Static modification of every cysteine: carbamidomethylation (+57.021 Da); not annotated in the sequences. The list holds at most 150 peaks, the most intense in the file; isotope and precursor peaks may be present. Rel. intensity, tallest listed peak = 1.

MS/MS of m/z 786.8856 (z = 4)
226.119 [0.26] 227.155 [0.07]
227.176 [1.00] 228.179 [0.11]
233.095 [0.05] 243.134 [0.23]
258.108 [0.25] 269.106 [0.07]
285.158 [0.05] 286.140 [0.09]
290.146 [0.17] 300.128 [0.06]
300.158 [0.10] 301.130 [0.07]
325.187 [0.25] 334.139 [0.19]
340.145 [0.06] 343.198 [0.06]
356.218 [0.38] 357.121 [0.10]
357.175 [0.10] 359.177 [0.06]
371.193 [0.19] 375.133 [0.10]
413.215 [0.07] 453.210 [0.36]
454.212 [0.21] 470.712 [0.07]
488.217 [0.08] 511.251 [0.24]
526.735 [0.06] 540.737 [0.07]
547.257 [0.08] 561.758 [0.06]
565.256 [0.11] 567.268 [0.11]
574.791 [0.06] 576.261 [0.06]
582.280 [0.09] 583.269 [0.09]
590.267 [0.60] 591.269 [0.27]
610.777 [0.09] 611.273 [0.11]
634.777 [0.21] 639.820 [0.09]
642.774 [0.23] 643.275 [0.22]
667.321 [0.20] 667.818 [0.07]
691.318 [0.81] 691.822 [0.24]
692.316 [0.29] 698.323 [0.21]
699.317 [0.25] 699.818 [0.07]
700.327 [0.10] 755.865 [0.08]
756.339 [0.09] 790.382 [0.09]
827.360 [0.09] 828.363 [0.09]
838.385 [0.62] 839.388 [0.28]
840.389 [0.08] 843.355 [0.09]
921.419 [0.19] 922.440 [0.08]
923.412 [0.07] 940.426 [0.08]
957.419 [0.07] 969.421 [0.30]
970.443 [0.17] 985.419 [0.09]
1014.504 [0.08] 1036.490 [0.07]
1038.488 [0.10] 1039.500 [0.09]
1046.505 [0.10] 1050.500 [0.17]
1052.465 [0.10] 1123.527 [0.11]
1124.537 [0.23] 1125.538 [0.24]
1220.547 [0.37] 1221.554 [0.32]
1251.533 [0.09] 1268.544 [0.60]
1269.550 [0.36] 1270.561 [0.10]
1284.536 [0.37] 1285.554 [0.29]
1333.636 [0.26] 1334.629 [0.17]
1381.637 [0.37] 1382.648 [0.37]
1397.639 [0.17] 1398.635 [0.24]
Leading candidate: LLEMNLMHAPQVADAILGNQM(+15.99)FTHYDR, 95%
PTMs: oxidation on M21 | Calculated mass: 3143.4991 Da | Precursor error: +4.5 ppm | Bonds covered: 13 of 26 | Observed mass: 3143.513 Da
Fragment assignments:
b2	227.176
b2 M+1	228.179
internal-ADA	258.108
internal-LGN	285.158
internal-VAD	286.140
y2	290.146
internal-GNQ	300.128
internal-DAI	300.158
internal-PQV	325.187
internal-MHA	340.145
b3	356.218
internal-EMN-H2O	357.121
internal-VADA	357.175
internal-MNL	359.177
internal-ADAI	371.193
internal-EMN	375.133
internal-LGNQ	413.215
y3	453.210
y3 M+1	454.212
internal-LEMN	488.217
internal-PQVAD	511.251
y4	590.267
y4 M+1	591.269
y10-CH4SO 2+	610.777
y10-CH4SO 2+ M+1	611.273
b11 2+	639.820
y10 2+	642.774
y10 2+ M+1	643.275
y11-CH4SO 2+	667.321
y11-CH4SO 2+ M+1	667.818
y5	691.318
y5 M+1	692.316
y11 2+	699.317
y11 2+ M+1	699.818
y12 2+	755.865
y6	838.385
y6 M+1	839.388
y6 M+2	840.389
y7-CH4SO	921.419
y7	985.419
y18-CH4SO 2+	1014.504
b9-NH3	1036.490
y18 2+	1046.505
y10-CH4SO	1220.547
y10-CH4SO M+1	1221.554
y10	1284.536
y11-CH4SO	1333.636
y11-CH4SO M+1	1334.629
y11	1397.639
y11 M+1	1398.635

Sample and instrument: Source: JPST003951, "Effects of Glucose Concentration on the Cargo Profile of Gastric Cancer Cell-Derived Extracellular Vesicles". Origin (species): Mus musculus. Recorded for this sample: strain: GAN-KP gastric cancer cells; material: extracellular vesicles from conditioned medium. Digestion: trypsin. MS/MS acquired on Q Exactive.